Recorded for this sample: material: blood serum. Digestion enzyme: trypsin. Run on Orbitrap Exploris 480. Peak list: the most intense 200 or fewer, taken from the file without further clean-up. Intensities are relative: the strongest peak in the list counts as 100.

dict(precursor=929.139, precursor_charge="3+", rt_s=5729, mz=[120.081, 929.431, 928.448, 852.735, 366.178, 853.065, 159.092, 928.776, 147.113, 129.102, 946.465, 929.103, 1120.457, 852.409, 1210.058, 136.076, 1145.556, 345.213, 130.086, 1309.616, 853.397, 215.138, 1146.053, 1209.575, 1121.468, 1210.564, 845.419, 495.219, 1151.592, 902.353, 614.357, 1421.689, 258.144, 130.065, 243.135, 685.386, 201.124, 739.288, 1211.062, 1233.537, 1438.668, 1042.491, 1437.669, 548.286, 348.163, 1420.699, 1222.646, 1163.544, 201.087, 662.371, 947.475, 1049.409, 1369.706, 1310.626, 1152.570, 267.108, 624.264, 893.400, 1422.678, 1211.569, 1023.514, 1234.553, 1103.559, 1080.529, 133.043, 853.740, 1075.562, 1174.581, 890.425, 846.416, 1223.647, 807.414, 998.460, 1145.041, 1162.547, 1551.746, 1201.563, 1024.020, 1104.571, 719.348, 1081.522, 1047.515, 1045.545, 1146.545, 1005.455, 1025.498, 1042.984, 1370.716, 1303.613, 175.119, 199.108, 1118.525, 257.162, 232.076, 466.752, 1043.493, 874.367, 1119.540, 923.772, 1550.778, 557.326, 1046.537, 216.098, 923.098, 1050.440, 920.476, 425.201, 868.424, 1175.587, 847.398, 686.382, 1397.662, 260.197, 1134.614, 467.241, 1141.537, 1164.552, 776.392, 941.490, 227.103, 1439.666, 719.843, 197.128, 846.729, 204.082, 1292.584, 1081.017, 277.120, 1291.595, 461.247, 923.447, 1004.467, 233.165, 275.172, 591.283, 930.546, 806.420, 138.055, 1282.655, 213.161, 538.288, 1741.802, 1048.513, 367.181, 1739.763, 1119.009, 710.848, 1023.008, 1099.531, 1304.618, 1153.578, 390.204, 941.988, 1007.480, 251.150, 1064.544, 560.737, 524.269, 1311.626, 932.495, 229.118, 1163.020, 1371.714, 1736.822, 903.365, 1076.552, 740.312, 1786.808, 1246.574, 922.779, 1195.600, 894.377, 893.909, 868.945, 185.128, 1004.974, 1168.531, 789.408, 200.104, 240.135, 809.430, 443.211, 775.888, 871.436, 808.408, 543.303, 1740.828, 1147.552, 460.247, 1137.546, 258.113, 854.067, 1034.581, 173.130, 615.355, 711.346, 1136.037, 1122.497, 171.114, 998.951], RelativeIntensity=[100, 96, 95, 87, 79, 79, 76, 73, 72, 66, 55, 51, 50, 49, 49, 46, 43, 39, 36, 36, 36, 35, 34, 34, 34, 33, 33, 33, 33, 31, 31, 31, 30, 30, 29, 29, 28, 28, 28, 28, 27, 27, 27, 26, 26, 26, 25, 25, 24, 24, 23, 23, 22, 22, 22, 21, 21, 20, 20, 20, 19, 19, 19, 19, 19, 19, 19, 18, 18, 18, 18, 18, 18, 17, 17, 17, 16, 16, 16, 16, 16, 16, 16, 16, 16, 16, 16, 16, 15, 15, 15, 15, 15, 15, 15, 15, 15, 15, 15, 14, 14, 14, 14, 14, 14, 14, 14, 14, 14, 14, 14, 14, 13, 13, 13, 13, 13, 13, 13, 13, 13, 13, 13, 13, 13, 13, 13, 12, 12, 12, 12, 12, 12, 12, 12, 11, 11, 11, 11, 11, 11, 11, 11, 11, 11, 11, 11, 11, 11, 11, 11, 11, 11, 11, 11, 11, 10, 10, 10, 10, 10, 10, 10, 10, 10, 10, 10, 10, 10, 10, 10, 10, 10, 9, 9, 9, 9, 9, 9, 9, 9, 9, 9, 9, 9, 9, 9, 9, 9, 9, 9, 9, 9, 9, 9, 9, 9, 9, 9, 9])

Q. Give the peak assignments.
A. 120.081 immonium F, 129.102 y1-H2O, 130.086 y1-NH3, 133.043 immonium C(cam), 147.113 y1, 159.092 immonium W, 260.197 y2, 390.204 int(FLE), 538.288 b9^2, 557.326 y5, 614.357 y6, 615.355 y6+i, 685.386 y7, 806.420 b13^2, 845.419 y8, 846.416 y8+i, 847.398 y15-NH3^2, 920.476 b15^2, 946.465 y9, 947.475 y9+i, 1042.491 b17-NH3^2, 1042.984 b17-NH3^2+i, 1043.493 b17-NH3^2+2i, 1045.545 y10, 1075.562 b9, 1174.581 y11, 1175.587 y11+i, 1222.646 b10, 1223.647 b10+i, 1303.613 y12, 1304.618 y12+i, 1369.706 b11, 1370.716 b11+i, 1371.714 b11+2i

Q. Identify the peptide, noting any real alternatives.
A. WLTVHPQNVFFLEEVTC[+57.0215]AGPEALK (confident, 99%)
Probably co-isolated: DLHEEDYFALIQFDDRIDSWQK, charge 3, m/z 928.44; its peaks: 229.118 b2, 275.172 y2, 366.178 b3, 495.219 b4, 548.286 y4, 624.264 b5, 739.288 b6, 776.392 y6, 902.353 b7, 932.495 y7, 1120.457 b9, 1162.547 y9, 1233.537 b10, 1309.616 y10, 1437.669 y11